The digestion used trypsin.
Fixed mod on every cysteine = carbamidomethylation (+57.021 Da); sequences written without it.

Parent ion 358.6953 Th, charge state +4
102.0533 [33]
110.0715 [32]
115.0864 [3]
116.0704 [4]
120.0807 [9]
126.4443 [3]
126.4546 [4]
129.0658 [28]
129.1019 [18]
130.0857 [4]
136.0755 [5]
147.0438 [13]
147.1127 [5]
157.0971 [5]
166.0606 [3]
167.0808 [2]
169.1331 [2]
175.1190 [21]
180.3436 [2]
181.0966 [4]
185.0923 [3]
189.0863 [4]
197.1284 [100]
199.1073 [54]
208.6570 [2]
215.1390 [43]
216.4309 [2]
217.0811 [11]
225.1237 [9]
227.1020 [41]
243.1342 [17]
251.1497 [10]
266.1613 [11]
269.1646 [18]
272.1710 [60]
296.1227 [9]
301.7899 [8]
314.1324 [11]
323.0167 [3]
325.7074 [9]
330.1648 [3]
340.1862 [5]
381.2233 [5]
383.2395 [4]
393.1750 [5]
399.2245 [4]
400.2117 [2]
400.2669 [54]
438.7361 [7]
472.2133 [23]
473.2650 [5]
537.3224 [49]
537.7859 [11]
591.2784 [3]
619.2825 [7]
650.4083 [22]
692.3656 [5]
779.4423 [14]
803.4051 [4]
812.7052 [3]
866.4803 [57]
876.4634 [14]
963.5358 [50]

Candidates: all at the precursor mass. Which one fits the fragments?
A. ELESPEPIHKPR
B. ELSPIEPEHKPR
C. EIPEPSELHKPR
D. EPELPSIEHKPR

C, which is EIPEPSELHKPR. Ion types: b and y; matched: 8 for A, 7 for B, 12 for C and 9 for D.

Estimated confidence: 99%
Peak identities: 102.05 [a1] | 110.07 [Imm-H] | 157.10 [internal PS-CO] | 167.08 [internal PS-H2O] | 175.12 [y1] | 185.09 [internal PS] | 189.09 [internal SE-CO] | 199.11 [internal PE-CO] | 215.14 [a2] | 217.08 [internal SE] | 225.12 [b2-H2O] | 227.10 [internal PE] | 243.13 [b2] | 251.15 [internal LH] | 266.16 [internal HK] | 269.16 [y4^2] | 272.17 [y2] | 296.12 [internal EPS-H2O] | 314.13 [internal EPS] | 325.71 [y5^2] | 330.16 [internal SEL] | 340.19 [b3] | 381.22 [y6-H2O^2] | 383.24 [y3-NH3] | 400.27 [y3] | 473.27 [y8-H2O^2] | 537.32 [y4] | 537.79 [y9-H2O^2] | 650.41 [y5] | 779.44 [y6] | 866.48 [y7] | 963.54 [y8]